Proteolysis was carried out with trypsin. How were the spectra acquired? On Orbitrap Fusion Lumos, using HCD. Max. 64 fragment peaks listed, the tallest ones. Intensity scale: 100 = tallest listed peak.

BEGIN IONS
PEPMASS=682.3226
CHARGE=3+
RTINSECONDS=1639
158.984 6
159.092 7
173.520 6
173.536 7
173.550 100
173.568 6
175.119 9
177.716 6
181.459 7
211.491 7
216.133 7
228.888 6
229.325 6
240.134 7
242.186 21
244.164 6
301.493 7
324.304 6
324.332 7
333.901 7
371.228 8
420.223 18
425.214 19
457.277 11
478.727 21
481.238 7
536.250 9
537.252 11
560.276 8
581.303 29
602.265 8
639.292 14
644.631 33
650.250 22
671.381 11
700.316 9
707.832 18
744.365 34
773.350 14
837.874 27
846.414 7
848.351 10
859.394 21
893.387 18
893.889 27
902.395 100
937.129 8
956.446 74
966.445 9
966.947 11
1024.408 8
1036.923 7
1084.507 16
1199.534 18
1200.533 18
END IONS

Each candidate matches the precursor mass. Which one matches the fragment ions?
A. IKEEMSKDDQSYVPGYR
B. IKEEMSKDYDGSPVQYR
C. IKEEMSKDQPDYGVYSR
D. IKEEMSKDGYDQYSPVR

Which one? C, IKEEMSKDQPDYGVYSR.

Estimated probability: 0.99
Marked peaks: y1 = 175.119, int. SK = 216.133, b2 = 242.186, b3 = 371.228, y3 = 425.214, y8^2 = 478.727, b8^2 = 481.238, y5 = 581.303, y16^3 = 644.631, y12^2 = 707.832, y6 = 744.365, y13^2 = 773.350, y14^2 = 837.874, y7 = 859.394, y15-H2O^2 = 893.387, y15-NH3^2 = 893.889, y15^2 = 902.395, y8 = 956.446, y16^2 = 966.445, y16^2+i = 966.947, y9 = 1084.507, y10 = 1199.534, y10+i = 1200.533